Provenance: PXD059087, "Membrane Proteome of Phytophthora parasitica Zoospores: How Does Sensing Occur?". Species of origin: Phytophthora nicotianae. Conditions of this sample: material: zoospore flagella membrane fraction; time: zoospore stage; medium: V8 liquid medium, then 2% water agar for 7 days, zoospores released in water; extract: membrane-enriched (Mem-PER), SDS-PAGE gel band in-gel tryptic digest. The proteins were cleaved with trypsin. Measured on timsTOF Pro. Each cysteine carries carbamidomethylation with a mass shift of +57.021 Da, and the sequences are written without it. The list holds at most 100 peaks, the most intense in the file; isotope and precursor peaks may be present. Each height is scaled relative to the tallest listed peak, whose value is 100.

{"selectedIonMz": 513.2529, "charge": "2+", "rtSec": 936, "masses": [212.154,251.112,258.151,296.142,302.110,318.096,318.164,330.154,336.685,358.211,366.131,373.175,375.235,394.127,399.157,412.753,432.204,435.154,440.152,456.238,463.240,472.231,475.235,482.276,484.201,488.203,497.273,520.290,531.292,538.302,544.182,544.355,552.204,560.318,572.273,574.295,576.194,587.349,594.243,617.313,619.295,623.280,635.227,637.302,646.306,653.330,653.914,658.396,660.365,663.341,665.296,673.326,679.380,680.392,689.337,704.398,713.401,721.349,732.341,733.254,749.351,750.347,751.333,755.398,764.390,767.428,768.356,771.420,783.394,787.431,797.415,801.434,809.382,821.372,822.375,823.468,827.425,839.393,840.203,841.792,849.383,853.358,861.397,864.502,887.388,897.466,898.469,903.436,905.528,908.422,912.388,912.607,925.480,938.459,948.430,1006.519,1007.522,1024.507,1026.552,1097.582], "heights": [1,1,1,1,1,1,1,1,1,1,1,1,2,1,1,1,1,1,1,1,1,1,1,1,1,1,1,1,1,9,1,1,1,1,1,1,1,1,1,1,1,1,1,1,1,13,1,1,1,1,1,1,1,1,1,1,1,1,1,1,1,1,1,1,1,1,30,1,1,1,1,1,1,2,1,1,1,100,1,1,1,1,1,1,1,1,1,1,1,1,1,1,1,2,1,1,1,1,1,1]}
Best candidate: SVADDYSLR
ID confidence: 0.99
Competing matches: -
PTMs: none; Matched intensity: 82%; Cleavages seen: 6 of 8; Peptide ends: one end was not made by the enzyme
Explained peaks:
- y_3, 375.24
- y_4, 538.30
- y_5, 653.33
- y_6, 768.36
- y_7, 839.39
- y_8, 938.46
- b_3, 258.15
- b_4, 373.18
- b_5, 488.20
- y_3-NH3, 358.21
- y_4-H2O, 520.29
- y_5-H2O^2, 318.16
- y_6-NH3, 751.33
- y_7-H2O, 821.37
- int(DYS), 366.13
- int(DDY), 394.13
- y_7-H2O 13C, 822.38